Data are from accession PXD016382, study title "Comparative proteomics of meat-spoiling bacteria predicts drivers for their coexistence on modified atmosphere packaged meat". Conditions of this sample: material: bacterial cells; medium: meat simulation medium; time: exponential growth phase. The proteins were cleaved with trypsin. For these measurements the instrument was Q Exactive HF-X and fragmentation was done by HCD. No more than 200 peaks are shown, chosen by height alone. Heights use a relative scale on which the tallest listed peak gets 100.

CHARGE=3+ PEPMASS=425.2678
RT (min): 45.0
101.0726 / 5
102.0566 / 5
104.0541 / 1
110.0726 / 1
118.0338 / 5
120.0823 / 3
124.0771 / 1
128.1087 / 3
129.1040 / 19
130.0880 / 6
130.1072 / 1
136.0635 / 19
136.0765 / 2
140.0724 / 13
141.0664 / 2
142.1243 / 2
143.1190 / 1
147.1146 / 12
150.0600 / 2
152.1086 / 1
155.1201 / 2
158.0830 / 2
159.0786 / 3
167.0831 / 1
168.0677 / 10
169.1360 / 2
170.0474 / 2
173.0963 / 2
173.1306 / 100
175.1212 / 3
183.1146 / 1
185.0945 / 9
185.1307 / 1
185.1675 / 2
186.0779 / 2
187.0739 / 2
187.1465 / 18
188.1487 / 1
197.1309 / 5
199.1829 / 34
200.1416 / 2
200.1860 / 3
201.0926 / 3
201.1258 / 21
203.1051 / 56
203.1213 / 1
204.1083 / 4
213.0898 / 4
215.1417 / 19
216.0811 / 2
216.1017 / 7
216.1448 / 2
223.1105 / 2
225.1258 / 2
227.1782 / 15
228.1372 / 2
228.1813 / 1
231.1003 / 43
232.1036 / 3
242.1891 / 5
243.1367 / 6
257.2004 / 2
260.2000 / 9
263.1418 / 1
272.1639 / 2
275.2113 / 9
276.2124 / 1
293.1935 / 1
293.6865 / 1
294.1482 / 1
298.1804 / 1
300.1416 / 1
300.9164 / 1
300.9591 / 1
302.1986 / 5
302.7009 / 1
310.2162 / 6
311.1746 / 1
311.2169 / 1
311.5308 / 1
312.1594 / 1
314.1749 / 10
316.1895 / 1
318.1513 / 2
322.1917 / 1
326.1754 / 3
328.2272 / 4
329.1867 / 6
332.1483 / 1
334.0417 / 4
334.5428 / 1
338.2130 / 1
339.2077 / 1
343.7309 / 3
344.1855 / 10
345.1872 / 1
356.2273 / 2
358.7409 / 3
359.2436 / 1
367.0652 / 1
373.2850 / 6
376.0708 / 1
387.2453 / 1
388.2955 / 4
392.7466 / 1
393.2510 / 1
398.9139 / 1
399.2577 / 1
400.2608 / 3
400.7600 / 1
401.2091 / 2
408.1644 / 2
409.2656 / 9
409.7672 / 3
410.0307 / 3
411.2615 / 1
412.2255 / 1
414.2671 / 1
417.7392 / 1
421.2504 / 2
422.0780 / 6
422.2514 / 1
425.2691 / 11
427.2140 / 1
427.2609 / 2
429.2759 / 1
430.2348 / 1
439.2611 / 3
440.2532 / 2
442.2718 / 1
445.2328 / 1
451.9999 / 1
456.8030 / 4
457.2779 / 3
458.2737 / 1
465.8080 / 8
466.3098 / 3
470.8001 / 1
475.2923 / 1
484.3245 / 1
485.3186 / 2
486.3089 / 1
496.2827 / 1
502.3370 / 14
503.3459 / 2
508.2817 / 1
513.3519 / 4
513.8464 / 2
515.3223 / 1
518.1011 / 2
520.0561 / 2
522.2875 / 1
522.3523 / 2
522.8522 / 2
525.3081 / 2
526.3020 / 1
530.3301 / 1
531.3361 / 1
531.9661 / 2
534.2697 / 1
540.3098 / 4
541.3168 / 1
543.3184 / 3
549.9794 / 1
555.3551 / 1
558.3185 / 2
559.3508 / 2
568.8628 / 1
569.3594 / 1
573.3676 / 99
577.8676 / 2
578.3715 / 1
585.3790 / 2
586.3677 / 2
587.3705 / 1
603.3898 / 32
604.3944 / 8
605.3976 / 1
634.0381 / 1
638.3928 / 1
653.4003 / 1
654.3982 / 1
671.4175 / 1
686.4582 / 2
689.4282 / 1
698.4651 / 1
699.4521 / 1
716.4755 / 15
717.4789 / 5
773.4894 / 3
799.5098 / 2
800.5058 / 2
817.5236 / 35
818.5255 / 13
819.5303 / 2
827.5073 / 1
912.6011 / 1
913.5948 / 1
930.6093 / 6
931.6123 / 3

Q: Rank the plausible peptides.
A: TELLTITNLKK
Est. probability: 0.99

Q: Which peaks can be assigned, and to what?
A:
102.0566	immonium E
129.1040	y1-H2O+
130.0880	y1-NH3+
130.1072	y1-H2O+ isotope
147.1146	y1+
203.1051	a2+
204.1083	a2+ isotope
213.0898	b2-H2O+
231.1003	b2+
232.1036	b2+ isotope
257.2004	y2-H2O+
275.2113	y2+
276.2124	y2+ isotope
293.1935	y5-H2O++
293.6865	y5-NH3++
302.1986	y5++
302.7009	y5++ isotope
310.2162	internal LLT-H2O
311.1746	internal ITN-H2O
311.2169	internal LLT-H2O isotope
316.1895	a3+
326.1754	b3-H2O+
328.2272	internal LLT
329.1867	internal ITN
344.1855	b3+
345.1872	b3+ isotope
358.7409	y6++
359.2436	y6++ isotope
388.2955	y3+
400.2608	y7-H2O++
400.7600	y7-H2O++ isotope
409.2656	y7++
409.7672	y7++ isotope
425.2691	prec+++
429.2759	internal LTIT
430.2348	internal TITN
439.2611	b4-H2O+
442.2718	internal ITNL
456.8030	y8-H2O++
465.8080	y8++
466.3098	y8++ isotope
485.3186	y4-NH3+
502.3370	y4+
522.3523	y9++
522.8522	y9++ isotope
540.3098	b5-H2O+
541.3168	b5-H2O+ isotope
558.3185	b5+
577.8676	y10-H2O++
578.3715	y10-H2O++ isotope
585.3790	y5-H2O+
586.3677	y5-NH3+
587.3705	y5-NH3+ isotope
603.3898	y5+
604.3944	y5+ isotope
605.3976	y5+ 2nd isotope
653.4003	b6-H2O+
654.3982	b6-H2O+ isotope
698.4651	y6-H2O+
699.4521	y6-NH3+
716.4755	y6+
717.4789	y6+ isotope
799.5098	y7-H2O+
817.5236	y7+
818.5255	y7+ isotope
819.5303	y7+ 2nd isotope
912.6011	y8-H2O+
930.6093	y8+
931.6123	y8+ isotope

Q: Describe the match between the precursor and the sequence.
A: Calculation gives m/z 425.2624, hence an error of +12.8 ppm.

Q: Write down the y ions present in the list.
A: y1, y2, y3, y4, y5, y6, y7, y8 and y9.

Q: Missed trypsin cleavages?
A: The count is 1, after K10.

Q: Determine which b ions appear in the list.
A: b2, b3 and b5.